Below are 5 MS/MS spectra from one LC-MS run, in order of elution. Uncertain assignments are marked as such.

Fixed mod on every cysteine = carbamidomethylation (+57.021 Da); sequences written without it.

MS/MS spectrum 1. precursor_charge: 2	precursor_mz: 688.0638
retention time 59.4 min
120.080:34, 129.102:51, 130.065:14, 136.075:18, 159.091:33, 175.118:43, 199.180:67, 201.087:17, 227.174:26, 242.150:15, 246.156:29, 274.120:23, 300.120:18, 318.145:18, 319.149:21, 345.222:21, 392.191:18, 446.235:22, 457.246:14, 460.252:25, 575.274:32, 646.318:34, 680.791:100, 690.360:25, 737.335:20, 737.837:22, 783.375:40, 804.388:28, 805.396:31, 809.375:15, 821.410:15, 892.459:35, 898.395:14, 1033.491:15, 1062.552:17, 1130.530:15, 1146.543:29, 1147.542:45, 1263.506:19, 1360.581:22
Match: no peptide assigned

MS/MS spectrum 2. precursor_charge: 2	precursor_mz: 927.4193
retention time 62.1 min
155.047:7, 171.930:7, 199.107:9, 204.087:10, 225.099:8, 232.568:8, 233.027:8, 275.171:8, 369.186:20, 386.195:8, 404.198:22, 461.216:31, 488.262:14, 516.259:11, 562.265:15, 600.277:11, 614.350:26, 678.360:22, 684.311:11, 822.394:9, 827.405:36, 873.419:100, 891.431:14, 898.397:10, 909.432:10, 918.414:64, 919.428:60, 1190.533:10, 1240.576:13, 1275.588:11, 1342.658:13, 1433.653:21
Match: no confident match

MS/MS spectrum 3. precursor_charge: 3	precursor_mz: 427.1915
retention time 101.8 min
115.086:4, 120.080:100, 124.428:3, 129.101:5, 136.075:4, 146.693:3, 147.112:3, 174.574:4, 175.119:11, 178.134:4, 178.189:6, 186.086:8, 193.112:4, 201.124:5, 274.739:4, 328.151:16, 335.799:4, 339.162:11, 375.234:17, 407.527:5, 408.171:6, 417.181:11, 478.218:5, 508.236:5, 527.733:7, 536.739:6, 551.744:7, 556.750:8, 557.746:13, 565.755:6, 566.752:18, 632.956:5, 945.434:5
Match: no confident match

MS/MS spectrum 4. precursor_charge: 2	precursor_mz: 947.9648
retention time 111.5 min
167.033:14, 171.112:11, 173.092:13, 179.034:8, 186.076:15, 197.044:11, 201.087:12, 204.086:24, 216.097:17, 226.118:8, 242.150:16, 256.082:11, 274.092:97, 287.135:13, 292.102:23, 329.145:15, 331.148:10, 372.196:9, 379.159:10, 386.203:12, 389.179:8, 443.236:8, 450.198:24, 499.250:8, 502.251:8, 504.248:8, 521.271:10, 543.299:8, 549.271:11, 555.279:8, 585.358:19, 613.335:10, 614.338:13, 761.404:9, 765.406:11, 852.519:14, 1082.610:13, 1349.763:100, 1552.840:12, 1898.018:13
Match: unknown

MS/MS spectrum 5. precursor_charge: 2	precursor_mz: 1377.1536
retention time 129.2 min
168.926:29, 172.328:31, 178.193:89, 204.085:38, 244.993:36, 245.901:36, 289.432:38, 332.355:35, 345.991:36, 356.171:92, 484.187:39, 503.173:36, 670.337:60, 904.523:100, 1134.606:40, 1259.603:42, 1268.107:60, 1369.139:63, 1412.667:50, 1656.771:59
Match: none found

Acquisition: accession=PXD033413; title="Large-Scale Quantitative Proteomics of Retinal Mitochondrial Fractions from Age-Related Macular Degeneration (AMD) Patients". Material from Homo sapiens was analysed. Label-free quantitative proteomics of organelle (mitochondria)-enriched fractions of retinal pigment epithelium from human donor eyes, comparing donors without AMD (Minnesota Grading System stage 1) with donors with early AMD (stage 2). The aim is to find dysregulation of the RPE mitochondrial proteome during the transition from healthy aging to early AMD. Sample conditions: material: retinal pigment epithelium, organelle-enriched fraction; clinical group: early AMD (Minnesota Grading System stage 2). The enzyme used for digestion was trypsin. Analysis was carried out on Orbitrap Fusion Lumos.